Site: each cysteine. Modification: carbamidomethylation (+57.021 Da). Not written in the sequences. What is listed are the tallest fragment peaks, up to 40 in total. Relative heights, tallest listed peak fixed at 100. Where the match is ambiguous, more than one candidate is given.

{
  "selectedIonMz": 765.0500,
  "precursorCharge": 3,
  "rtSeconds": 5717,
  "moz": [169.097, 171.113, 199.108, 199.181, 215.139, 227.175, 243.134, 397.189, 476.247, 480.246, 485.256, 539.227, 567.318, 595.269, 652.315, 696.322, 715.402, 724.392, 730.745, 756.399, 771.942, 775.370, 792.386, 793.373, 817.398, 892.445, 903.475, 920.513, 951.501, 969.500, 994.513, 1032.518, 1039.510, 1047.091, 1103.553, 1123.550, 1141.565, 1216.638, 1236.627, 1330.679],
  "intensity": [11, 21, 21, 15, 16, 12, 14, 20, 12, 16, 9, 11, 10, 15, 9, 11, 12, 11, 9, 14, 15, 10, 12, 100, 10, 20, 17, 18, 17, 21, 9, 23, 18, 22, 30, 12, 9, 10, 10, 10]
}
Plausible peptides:
  ELLTQPGDWTLFVPTN(deam)DAFK | 90%
Modified residues: deamidation on N16; Error: -1.4 ppm; Bonds covered: 8 of 19; From protein: Periostin (POSTN, Q15063); Protein positions: 523-542; Taxon: Homo sapiens; Measured neutral mass: 2292.128 Da
Fragment ions: 480.25: y4 | 595.27: y5 | 696.32: y6 | 793.37: y7 | 397.19: y7^2 | 892.45: y8 | 1039.51: y9 | 243.13: b2 | 1141.57: b10 | 775.37: y7-18 | 567.32: b5-18 | 1123.55: b10-18 | 1236.63: b11-18 | 215.14: a2 | 171.11: int(PT-28) | 199.11: int(PT) | 199.18: int(LL-28) | 227.18: int(LL)

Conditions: Organism of origin: Homo sapiens. Recorded for this sample: material: lung tissue; clinical group: lung adenocarcinoma tumor; method: nanoLC-MS/MS, Q Exactive Plus, data-dependent, label-free. Proteolysis was carried out with trypsin. Peptide fragmentation: HCD.